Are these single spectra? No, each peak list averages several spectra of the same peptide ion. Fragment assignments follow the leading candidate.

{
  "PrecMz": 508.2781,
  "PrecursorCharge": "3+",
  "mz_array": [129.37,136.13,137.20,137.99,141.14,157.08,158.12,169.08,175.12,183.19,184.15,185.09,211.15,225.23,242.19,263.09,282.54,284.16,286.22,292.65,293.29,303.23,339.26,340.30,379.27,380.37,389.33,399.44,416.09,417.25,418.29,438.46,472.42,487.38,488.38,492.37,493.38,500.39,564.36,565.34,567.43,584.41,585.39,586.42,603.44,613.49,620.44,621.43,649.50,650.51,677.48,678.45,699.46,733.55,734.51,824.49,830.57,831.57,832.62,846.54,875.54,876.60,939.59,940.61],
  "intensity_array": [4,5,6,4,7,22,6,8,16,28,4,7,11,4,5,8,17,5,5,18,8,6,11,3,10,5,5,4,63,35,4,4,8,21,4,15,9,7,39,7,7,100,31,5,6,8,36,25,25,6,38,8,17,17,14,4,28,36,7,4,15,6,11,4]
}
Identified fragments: y1-18 at 157.08, y1 at 175.12, a2 at 242.19, y2-17 at 286.22, y5^2+ at 292.65, y2 at 303.23, b5^2+ at 339.26, a3 at 389.33, y4 at 487.38, y4 M+1 at 488.38, b4 at 564.36, b4 M+1 at 565.34, y5-17 at 567.43, y5 at 584.41, y5 M+1 at 585.39, a5 at 649.50, b5 at 677.48, b5 M+1 at 678.45, y6 at 699.46, b6 at 824.49, y7 at 846.54, b7 at 939.59, b7 M+1 at 940.61
Ranking:
1) RLFM[Oxidation]LFDPAIQR, high
Mods: oxidation on M4
Molecular formula: C70H111N19O17S
Theoretical neutral mass: 1521.8126 Da
Explained intensity: 45%

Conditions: Sample: Zea mays. The fragments were produced by HCD. Fragments were measured at unit resolution, so match them within 0.5 m/z.